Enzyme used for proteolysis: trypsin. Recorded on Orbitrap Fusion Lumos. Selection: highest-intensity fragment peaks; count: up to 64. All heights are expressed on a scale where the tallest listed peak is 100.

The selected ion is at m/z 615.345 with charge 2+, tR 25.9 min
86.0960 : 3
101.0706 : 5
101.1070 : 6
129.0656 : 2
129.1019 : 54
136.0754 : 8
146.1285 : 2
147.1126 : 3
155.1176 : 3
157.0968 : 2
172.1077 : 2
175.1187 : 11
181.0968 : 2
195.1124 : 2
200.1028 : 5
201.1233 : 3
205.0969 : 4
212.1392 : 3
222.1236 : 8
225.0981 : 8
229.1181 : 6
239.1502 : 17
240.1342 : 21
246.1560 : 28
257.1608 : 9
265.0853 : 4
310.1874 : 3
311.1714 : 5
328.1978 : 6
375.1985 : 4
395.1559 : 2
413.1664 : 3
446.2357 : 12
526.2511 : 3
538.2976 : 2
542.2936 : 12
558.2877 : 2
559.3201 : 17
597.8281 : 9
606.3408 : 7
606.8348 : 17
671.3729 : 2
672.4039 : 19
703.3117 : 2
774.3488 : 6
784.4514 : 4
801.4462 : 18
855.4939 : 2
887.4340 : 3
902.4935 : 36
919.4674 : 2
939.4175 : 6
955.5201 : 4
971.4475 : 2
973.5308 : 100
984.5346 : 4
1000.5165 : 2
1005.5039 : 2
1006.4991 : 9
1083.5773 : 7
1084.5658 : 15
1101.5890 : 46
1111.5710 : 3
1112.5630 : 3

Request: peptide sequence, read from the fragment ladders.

A neutral mass of 1228.675 Da follows from the precursor at m/z 615.345 with charge 2+.

Take water plus a proton (19.018) as the start and read the y series from the C-terminus:
y1 175.1187: +156.1009 = R
y2 246.1560: +71.0373 = A
y3 375.1985: +129.0425 = E
y4 446.2357: +71.0372 = A
y5 559.3201: +113.0844 = L/I
y6 672.4039: +113.0838 = L/I
y7 801.4462: +129.0423 = E
y8 902.4935: +101.0473 = T
y9 973.5308: +71.0373 = A
y10 1101.5890: +128.0582 = Q
End of the y ladder to MH+: 128.09 = K

b ladder (N-terminus first), start = proton (1.007):
b2 257.1608: +256.1535 = a gap, perhaps K + Q
b3 328.1978: +71.0370 = A
b5 558.2877: +230.0899 = a gap, perhaps E + T, or M + V
b6 671.3729: +113.0852 = L/I
b7 784.4514: +113.0785 = L/I
b8 855.4939: +71.0425 = A
b9 984.5346: +129.0407 = E
Subtracting water and the last b ion from MH+: 227.14 = a gap, perhaps A + R, or L/I + N, or Q + V

The match is KQATELLAEAR (calculated mass 1228.678 Da). The ladders do not distinguish L from I.

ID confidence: 99%
Peak labels:
* 175.1187 = y1
* 246.1560 = y2
* 375.1985 = y3
* 446.2357 = y4
* 559.3201 = y5
* 672.4039 = y6
* 801.4462 = y7
* 902.4935 = y8
* 973.5308 = y9
* 1101.5890 = y10
* 257.1608 = b2
* 328.1978 = b3
* 558.2877 = b5
* 671.3729 = b6
* 784.4514 = b7
* 855.4939 = b8
* 984.5346 = b9
* 542.2936 = y5-NH3
* 955.5201 = y9-H2O
* 1083.5773 = y10-H2O
* 1084.5658 = y10-NH3
* 239.1502 = b2-H2O
* 240.1342 = b2-NH3
* 310.1874 = b3-H2O
* 311.1714 = b3-NH3
* 101.1070 = a1
* 606.3408 = prec-H2O++
* 606.8348 = prec-NH3++
* 172.1077 = QA-CO internal
* 200.1028 = QA internal
* 86.0960 = Imm-L/I
* 101.0706 = Imm-Q